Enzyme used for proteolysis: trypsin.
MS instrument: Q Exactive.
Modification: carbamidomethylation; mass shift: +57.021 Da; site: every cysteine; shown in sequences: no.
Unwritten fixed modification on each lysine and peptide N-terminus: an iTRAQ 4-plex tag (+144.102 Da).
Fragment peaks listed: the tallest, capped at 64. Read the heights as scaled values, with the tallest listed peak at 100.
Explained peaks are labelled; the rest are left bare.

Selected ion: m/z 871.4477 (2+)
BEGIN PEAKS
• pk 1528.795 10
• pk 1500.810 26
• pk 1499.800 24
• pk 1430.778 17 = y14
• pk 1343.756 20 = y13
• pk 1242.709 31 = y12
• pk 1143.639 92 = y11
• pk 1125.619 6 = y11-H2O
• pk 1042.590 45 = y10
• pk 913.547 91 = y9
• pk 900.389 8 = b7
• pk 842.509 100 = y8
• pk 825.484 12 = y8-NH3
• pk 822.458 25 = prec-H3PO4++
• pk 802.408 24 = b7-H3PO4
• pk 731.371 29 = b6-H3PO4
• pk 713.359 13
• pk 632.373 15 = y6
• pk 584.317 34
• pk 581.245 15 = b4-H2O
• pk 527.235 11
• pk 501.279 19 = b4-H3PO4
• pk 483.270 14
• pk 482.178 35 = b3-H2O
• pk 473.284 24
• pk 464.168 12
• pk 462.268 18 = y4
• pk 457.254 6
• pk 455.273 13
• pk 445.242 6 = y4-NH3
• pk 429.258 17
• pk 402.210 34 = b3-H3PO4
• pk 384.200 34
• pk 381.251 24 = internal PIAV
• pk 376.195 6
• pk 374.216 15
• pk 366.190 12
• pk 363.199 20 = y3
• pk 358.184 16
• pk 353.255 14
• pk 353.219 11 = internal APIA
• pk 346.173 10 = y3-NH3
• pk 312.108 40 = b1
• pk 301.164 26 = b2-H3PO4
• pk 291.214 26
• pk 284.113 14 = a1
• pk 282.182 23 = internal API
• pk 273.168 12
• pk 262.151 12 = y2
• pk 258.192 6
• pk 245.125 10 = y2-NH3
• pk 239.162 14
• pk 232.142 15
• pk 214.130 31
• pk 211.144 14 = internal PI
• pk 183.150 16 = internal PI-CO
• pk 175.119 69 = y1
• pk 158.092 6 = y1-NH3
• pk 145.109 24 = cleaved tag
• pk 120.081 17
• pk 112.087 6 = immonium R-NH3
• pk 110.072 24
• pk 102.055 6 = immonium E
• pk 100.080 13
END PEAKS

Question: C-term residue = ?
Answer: R, arginine.

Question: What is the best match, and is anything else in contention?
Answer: S[Phospho]STVTEAPIAVVTSR (confidence 90%) / SS[Phospho]TVTEAPIAVVTSR (confidence 5%)
These differ only in where the modification sits.

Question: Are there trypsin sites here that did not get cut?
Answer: There are none.

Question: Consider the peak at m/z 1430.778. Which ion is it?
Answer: m/z 1430.778, ion y14, the last 14 residues (STVTEAPIAVVTSR), charge 1+.